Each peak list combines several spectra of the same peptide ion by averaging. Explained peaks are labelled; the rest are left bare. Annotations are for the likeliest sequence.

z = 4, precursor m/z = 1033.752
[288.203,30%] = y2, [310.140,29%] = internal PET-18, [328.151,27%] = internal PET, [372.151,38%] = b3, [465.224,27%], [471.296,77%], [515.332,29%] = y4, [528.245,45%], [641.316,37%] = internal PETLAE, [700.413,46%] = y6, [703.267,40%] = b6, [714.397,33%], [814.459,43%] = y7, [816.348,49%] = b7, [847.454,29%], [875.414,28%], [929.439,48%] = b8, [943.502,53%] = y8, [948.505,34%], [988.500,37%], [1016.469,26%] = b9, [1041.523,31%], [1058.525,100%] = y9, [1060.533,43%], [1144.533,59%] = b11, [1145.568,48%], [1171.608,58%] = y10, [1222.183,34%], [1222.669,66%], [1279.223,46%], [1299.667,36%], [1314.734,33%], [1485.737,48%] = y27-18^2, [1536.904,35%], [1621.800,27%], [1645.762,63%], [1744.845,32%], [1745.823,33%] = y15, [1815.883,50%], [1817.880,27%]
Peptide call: NEQMAELLSGALAPETLAESFIAVC(+57.02)GEQ(+0.98)LDENGQNLIR (0.85); other (0.15)
Mods: carbamidomethylation on C25 and deamidation on Q28
Elemental formula: C175H283N47O64S2
Theoretical neutral mass: 4130.9776 Da
Bond coverage: 14 of 37
Source protein: ATP synthase subunit delta (atpH, P0ABA4)
Position in protein: 41-78
Protein's organism: Escherichia coli

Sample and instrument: The sample material stems from Escherichia coli. Fragmented by HCD.